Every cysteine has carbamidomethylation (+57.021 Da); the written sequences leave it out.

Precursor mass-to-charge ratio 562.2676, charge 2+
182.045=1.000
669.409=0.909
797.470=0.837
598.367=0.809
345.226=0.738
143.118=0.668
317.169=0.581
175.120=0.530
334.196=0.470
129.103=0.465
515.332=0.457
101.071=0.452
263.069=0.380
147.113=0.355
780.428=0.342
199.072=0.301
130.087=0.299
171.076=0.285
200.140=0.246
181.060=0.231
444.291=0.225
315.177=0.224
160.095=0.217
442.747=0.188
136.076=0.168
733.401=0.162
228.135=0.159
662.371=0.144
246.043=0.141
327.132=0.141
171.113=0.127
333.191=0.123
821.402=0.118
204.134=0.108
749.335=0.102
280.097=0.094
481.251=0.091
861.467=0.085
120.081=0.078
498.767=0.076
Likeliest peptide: DM[Oxidation]QAM[Oxidation]AVGLR 99%
Share of listed intensity explained: 48%
Bond coverage: 7 of 9
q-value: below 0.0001
Observed mass: 1122.521 Da
Fragment annotation: 101.071: imm Q; 175.120: y1; 199.072: b2-CH4SO; 228.135: internal-AVG; 263.069: b2; 327.132: b3-CH4SO; 345.226: y3; 444.291: y4; 515.332: y5; 598.367: y6-CH4SO; 662.371: y6; 669.409: y7-CH4SO; 733.401: y7; 797.470: y8-CH4SO; 861.467: y8

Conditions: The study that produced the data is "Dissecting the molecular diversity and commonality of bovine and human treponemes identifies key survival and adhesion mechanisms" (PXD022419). Conditions of this sample: material: cell pellet. Digestion of the proteins employed trypsin. Spectra were acquired on Q Exactive.